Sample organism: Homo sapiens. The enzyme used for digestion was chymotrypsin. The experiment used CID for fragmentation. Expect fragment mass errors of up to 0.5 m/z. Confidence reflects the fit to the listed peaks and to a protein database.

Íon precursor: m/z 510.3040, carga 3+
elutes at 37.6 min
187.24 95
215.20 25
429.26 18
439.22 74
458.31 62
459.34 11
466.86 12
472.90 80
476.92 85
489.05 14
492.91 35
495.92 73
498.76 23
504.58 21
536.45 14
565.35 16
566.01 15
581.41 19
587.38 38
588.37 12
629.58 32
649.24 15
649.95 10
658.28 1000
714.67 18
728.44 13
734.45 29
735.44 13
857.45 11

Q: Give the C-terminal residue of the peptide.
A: Residue: leucine or isoleucine (L/I).

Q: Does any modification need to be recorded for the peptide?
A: Negative.

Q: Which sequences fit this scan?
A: TLGKRAPAFEGRIL (very high, 99%)

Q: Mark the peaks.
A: {"187.24": "a2", "215.20": "b2", "439.22": "y12(3+)", "458.31": "y4", "459.34": "y4 13C", "476.92": "y13(3+)", "504.58": "precursor-H2O(3+)", "587.38": "y5", "588.37": "y5 13C", "629.58": "y11(2+)", "658.28": "y12(2+)", "734.45": "y6", "735.44": "y6 13C"}

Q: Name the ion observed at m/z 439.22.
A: It is y12(3+) at m/z 439.22: the last 12 residues (GKRAPAFEGRIL), charge 3+.